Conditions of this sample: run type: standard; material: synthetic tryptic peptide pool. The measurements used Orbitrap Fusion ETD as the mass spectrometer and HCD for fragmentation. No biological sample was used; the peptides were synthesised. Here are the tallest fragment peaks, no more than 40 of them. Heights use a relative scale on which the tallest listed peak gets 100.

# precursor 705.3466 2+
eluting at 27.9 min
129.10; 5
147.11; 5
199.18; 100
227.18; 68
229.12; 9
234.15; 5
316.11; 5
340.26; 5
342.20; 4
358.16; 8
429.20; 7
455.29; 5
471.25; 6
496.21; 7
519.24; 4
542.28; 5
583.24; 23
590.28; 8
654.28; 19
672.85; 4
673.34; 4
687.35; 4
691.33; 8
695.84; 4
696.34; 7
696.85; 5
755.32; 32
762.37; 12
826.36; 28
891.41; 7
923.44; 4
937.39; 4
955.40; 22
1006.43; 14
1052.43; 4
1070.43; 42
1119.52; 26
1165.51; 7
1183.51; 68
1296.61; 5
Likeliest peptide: ILLDEATASM(ox)DSK (confidence 99%)
Mods: oxidation on M10
Molecular formula: C58H100N14O24S
Error: +2.2 ppm
Intensity explained: 96%
Neutral mass: 1408.679 Da
Order not fixed by the main ion series: M10-D11
Fragment ions:
147.11: y1
234.15: y2
496.21: y4
583.24: y5
654.28: y6
755.32: y7
826.36: y8
955.40: y9
1070.43: y10
1183.51: y11
227.18: b2
340.26: b3
455.29: b4
129.10: y1-18
519.24: y5-64
590.28: y6-64
691.33: y7-64
762.37: y8-64
891.41: y9-64
937.39: y9-18
1006.43: y10-64
1052.43: y10-18
1119.52: y11-64
1165.51: y11-18
199.18: a2
673.34: p-64^2
696.34: p-18^2
229.12: int(LD)
316.11: int(DEA)
342.20: int(LLD)
358.16: int(LDE)
429.20: int(LDEA)
471.25: int(LLDE)
696.85: p-18^2+i